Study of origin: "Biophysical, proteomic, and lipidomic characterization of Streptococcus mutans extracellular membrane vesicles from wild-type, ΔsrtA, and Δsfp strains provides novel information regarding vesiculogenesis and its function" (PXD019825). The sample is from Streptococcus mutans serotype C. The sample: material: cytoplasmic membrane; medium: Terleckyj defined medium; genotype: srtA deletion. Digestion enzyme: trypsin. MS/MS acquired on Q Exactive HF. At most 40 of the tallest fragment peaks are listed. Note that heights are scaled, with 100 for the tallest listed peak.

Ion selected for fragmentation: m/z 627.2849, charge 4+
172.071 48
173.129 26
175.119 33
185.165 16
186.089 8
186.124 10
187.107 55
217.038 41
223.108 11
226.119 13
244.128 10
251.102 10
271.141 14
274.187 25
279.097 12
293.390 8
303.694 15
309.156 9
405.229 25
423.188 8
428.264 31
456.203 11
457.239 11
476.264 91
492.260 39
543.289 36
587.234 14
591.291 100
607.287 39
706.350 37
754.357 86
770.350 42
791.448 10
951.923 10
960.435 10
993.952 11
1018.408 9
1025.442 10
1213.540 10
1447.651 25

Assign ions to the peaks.
591.29 y5, 476.26 y4, 754.36 y6, 187.11 b2, 172.07 internal GN, 607.29 y11^2, 175.12 y1, 1447.65 y13, 274.19 y2, 405.23 y3, 271.14 internal VGN, 226.12 b3-H2O, 279.10 internal YD, 457.24 b5, 244.13 b3, 1025.44 y18^2, 1213.54 y11, 251.10 internal YD-CO, 951.92 y17^2

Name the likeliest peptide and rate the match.
SVGNVM[+15.9949]GNFHPHGDSSIYDAMVR - firm, 99%

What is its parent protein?
DNA topoisomerase 4 subunit A (parC, A0AAX1K3Q6), residues 65 to 87.